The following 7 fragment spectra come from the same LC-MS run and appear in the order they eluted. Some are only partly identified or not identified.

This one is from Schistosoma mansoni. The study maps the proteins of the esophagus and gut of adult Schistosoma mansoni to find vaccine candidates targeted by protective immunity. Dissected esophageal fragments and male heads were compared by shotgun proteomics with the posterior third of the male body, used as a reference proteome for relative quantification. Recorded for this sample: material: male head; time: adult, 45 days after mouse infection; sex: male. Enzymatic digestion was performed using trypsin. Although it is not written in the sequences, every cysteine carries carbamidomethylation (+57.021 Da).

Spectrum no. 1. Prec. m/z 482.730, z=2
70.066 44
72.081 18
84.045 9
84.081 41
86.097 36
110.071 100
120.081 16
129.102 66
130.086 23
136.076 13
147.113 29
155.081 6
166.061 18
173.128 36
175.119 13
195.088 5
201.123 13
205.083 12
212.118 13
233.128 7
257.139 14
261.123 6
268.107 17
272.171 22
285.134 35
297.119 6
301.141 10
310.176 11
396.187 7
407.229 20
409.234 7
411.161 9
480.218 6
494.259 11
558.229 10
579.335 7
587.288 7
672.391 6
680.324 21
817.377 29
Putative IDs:
1. FHGESPYK: 99%
Modifications: none
Bond coverage: 6 of 7
Precursor neutral mass: 963.445 Da
Fragment annotation: 110.071: immonium H, 129.102: y1-18, 70.066: immonium P, 84.081: immonium K-17, 285.134: b2, 817.377: y7, 147.113: y1, 130.086: y1-17, 680.324: y6, 407.229: y3, 120.081: immonium F, 257.139: a2, 136.076: immonium Y, 494.259: y4, 310.176: y2, 558.229: b5, 84.045: immonium E-18, 411.161: internal HGES, 233.128: internal PY-28, 261.123: internal PY, 195.088: internal HG

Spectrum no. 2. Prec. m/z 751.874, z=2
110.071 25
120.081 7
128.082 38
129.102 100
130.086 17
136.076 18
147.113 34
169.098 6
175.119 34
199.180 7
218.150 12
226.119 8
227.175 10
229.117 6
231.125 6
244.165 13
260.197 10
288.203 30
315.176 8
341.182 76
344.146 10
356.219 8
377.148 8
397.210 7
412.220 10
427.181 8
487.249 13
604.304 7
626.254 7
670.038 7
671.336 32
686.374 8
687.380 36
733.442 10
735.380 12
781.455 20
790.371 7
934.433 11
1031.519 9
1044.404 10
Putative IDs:
1. LKDDLQNSNDNVK: 90%
Modifications: none
Bond coverage: 3 of 12
Protein: Coatomer subunit beta (A0A3Q0KKR9)
Precursor neutral mass: 1501.733 Da
Fragment annotation: 129.102: y1-18, 147.113: y1, 130.086: y1-17, 1031.519: y9, 790.371: y7

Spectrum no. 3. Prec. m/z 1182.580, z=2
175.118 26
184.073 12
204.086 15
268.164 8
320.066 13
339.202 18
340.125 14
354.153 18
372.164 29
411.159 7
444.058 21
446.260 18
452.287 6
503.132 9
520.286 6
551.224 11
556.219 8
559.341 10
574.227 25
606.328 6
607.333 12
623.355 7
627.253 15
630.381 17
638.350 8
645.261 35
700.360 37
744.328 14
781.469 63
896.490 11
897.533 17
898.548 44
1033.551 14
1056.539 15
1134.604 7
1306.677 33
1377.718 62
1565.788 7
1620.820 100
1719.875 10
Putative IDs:
1. SFHSDAVGWATATHDSGVHLLR: 99%
Modifications: none
Bond coverage: 11 of 21
Precursor neutral mass: 2363.145 Da
Fragment annotation: 1620.820: y15, 781.469: y7, 1377.718: y13, 645.261: b6, 1306.677: y12, 372.164: b3, 175.118: y1, 574.227: b5, 354.153: b3-18, 627.253: b6-18, 340.125: internal HSD, 744.328: b7, 1033.551: y9, 896.490: y8, 1719.875: y16, 556.219: b5-18, 411.159: internal HSDA, 1134.604: y10

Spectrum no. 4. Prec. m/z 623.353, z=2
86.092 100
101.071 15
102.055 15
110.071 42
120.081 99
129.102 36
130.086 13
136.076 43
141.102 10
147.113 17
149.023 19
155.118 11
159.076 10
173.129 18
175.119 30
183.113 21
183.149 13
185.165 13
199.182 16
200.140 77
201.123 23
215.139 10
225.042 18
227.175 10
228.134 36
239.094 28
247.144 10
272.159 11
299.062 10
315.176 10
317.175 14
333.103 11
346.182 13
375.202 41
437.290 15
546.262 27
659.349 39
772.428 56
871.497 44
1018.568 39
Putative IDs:
1. NLFVILAENGR: 99%
Modifications: none
Bond coverage: 7 of 10
Protein: Oligomycin sensitivity conferral protein (G4LWT1)
Precursor neutral mass: 1244.691 Da
Fragment annotation: 120.081: immonium F, 200.140: a2, 772.428: y7, 871.497: y8, 375.202: b3, 1018.568: y9, 659.349: y6, 228.134: b2, 175.119: y1, 546.262: y5, 199.182: internal IL-28, 102.055: immonium E, 346.182: y3, 247.144: internal FV, 227.175: internal IL

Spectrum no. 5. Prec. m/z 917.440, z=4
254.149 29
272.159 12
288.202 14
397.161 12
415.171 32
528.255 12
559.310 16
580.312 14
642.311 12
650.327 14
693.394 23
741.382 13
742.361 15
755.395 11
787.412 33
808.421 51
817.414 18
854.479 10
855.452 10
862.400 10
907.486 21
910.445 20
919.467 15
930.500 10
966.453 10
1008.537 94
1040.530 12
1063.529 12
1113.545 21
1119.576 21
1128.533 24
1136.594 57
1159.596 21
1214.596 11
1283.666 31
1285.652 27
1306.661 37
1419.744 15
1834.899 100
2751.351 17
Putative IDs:
1. QLEIPLCVFGHSHPNQDHADGPNTEIENKQNK: 60%
Precursor neutral mass: 3665.731 Da
Fragment annotation: 808.421: b14^2+, 855.452: y7-18

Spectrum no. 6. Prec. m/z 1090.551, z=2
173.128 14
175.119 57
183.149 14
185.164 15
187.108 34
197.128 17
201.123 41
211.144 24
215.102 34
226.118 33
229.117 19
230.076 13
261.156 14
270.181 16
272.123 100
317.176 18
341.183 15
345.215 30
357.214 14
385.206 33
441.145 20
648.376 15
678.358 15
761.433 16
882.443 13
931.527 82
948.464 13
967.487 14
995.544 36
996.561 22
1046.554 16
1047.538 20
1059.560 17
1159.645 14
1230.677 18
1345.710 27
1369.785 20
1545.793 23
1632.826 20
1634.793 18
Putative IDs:
1. DVGIVSAEDALDLGFSGVM(ox)LR: 90%
Modifications: oxidation on M19
Bond coverage: 6 of 20
Precursor neutral mass: 2179.087 Da
Fragment annotation: 272.123: b3, 931.527: y9-64, 175.119: y1, 215.102: b2, 187.108: a2, 385.206: b4, 1345.710: y13-64, 1545.793: y15-64, 1632.826: y16-64, 1230.677: y12-64, 761.433: y7-64, 270.181: internal VGI, 1046.554: y10-64, 678.358: y6, 357.214: a4, 1159.645: y11-64, 882.443: y8

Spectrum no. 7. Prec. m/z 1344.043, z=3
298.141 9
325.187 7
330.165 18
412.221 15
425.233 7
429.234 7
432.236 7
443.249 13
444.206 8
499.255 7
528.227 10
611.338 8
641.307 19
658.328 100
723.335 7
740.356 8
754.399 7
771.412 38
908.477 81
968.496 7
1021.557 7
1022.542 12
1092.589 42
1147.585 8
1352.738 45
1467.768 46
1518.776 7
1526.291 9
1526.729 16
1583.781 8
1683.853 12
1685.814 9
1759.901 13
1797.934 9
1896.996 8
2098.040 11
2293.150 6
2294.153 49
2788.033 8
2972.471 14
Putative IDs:
1. LLVSELNPIPSLNSSATPVSDVITDDFIAIHLPEWAR: 90%
Modifications: none
Bond coverage: 12 of 36
Protein: LLGL domain-containing protein (A0A5K4FD99)
Precursor neutral mass: 4029.107 Da
Fragment annotation: 658.328: y5, 908.477: y7, 2294.153: y20, 1467.768: y12, 1352.738: y11, 1092.589: y9, 771.412: y6, 641.307: y5-17, 330.165: internal SEL, 1683.853: y14, 2098.040: y18, 1526.291: y28^2+, 611.338: internal PVSDVI, 1147.585: y20^2+, 444.206: internal SELN, 432.236: y3, 325.187: internal LNP, 754.399: y6-17, 1021.557: y8, 429.234: internal LVSE